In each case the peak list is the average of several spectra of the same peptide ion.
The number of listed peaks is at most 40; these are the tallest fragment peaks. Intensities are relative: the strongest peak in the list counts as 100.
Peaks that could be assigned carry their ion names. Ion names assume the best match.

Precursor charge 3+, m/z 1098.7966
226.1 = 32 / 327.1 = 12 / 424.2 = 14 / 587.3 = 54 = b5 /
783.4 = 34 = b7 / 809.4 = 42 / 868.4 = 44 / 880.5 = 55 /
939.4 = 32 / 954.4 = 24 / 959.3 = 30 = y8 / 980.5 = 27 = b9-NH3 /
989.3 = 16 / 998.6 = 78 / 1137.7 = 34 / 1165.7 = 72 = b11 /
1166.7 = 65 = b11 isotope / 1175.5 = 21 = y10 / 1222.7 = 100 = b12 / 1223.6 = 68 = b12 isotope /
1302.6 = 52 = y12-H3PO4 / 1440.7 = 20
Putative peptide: TDVDRPVITPAGPS[Phospho]GPSS[Phospho]PQSEAGES[Phospho]NVFR
Estimated probability: 0.25
Also possible: TDVDRPVITPAGPSGPS[Phospho]S[Phospho]PQSEAGES[Phospho]NVFR 0.20; other 0.55
These differ only in where the modification sits.

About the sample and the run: Organism of origin: Zea mays. Peptide fragmentation: HCD. Expect fragment mass errors of up to 0.5 m/z.